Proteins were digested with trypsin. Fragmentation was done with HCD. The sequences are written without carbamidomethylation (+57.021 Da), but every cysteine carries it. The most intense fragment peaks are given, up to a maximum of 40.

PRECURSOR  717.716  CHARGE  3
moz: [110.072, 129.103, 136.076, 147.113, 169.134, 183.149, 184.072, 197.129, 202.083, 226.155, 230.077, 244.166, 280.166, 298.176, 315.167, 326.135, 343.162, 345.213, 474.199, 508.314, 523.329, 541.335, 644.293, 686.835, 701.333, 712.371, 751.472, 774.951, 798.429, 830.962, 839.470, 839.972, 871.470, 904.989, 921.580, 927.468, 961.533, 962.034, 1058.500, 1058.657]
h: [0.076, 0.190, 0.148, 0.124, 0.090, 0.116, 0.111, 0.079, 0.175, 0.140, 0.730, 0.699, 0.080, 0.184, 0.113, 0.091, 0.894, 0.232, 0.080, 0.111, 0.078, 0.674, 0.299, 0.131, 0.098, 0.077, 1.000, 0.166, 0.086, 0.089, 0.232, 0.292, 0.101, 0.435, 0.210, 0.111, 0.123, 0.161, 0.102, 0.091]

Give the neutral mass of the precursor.
Computed: 2150.126 Da. Method: (m/z − 1.00728) × 3.

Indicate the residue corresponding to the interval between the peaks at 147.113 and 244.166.
The residue matching the gap of 97.053 is proline (P), residue mass 97.053.

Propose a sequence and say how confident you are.
NDLMEYAKQHGIPIPVTPK, 99%

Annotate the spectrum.
751.472 y7, 343.162 b3, 230.077 b2, 244.166 y2, 541.335 y5, 904.989 y16++, 644.293 b11++, 839.972 y15++ 13C, 345.213 y3, 839.470 y15++, 921.580 y9, 129.103 y1-H2O, 298.176 PVT internal, 202.083 a2, 774.951 y14++, 962.034 y17++ 13C, 136.076 Imm-Y, 226.155 y2-H2O, 147.113 y1, 961.533 y17++, 315.167 a3, 508.314 PIPVT internal, 326.135 b3-NH3, 169.134 PV-CO internal, 830.962 y15-NH3++, 280.166 PVT-H2O internal, 474.199 b4, 197.129 PV internal, 523.329 y5-H2O, 110.072 Imm-H

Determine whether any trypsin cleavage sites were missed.
Yes, 1: after K8.

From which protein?
Argininosuccinate synthase (ASS1, P00966), residues 158 to 176.